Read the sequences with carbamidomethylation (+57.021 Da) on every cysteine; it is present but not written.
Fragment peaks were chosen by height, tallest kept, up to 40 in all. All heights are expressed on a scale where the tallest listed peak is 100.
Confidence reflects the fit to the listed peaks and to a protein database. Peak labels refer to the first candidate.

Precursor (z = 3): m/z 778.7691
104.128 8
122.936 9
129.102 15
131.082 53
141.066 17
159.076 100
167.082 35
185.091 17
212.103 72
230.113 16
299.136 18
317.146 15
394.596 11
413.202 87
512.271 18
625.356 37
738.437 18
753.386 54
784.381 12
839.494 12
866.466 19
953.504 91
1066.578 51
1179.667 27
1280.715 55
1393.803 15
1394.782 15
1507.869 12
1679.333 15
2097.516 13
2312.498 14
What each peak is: 753.386 = y(7), 866.466 = y(8), 953.504 = y(9), 1066.578 = y(10), 1179.667 = y(11), 1280.715 = y(12), 1393.803 = y(13), 159.076 = b(2), 230.113 = b(3), 317.146 = b(4), 129.102 = y(1)-H2O, 141.066 = b(2)-H2O, 212.103 = b(3)-H2O, 299.136 = b(4)-H2O, 131.082 = a(2), 167.082 = SP-H2O internal, 185.091 = SP internal, 413.202 = PSLD internal, 512.271 = PSLDV internal, 625.356 = PSLDVL internal
Top hit: ASASPSLDVLITLLSLGSNGYKK
Match confidence: 0.90
Chemical formula: C104H176N26O34; Calculated monoisotopic mass: 2333.2842 Da; Error: +0.5 ppm; Explained intensity: 85%; Bonds covered: 10 of 22; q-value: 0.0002; Source protein: O-phosphoseryl-tRNA(Sec) selenium transferase (SEPSECS, Q9HD40); Residues: 314-336; Taxon: Homo sapiens; Observed mass: 2333.285 Da; Stretches of unproven order: A1-S2, P5-L10, G17-K23

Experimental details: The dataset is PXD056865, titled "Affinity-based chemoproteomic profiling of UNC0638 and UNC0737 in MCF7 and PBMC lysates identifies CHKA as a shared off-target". Source organism: Homo sapiens. Conditions of this sample: strain: MCF7; material: whole cell lysate; extract: affinity pull-down on immobilised UNC0965 (biotinylated UNC0638). Protein digestion was performed with trypsin. The mass spectrometer used for acquisition was Q Exactive. Note that fragments of known charge are reported as if singly charged.